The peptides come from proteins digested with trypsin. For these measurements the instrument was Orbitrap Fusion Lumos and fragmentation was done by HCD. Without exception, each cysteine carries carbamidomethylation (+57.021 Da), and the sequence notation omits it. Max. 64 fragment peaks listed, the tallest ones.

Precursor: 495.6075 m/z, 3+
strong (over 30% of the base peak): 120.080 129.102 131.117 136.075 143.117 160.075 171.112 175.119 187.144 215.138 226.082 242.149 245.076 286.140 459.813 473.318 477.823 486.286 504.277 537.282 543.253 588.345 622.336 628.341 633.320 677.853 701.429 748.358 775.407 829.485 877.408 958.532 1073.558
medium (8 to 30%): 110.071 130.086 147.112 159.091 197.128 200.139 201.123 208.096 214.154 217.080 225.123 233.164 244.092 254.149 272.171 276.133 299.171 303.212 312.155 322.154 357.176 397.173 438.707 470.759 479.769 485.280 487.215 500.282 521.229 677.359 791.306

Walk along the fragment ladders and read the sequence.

The neutral mass calculated from the precursor m/z 495.6075 and charge 3+ is 1483.801 Da.

Starting from water plus a proton (19.018), the y series reads from the C-terminus:
y1 175.119: +156.101 = R
y2 303.212: +128.093 = K
y4 473.318: +170.106 = a gap, perhaps A + V, or G + L/I
y5 588.345: +115.027 = D
y6 701.429: +113.084 = L/I
y7 829.485: +128.056 = Q
y8 958.532: +129.047 = E
y9 1073.558: +115.026 = D
What is left from the last y ion to MH+: 411.25 = a gap of unknown composition

b-ion series, N-terminus onward, starting at 1.007 (a proton):
b2 242.149: +241.142 = a gap, perhaps L/I + Q
b3 299.171: +57.022 = G

The complement of y 1073.558 lies 113.09 from b 299.171: L/I

These singly charged ions give only part of the sequence: [241.142]GLDEQLD[170.106]KR. L is written for L/I.

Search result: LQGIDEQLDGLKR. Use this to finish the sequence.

241.142 = LQ (calculated 241.143)
170.106 = GL (calculated 170.106)
The whole peptide comes to 1483.799 Da, against 1483.801 measured.

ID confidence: 99%
Identified fragments: {"y4": 473.318, "y1": 175.119, "y5": 588.345, "y6": 701.429, "y9": 1073.558, "y9^2": 537.282, "y11^2": 622.336, "y7": 829.485, "b2": 242.149, "int GID": 286.140, "y12-NH3^2": 677.853, "y8": 958.532, "b2-NH3": 225.123, "y8^2": 479.769, "y8-H2O^2": 470.759, "b3": 299.171, "a2": 214.154, "y2": 303.212, "int QLD": 357.176, "y12-H2O^2": 677.359, "y3-NH3^2": 200.139}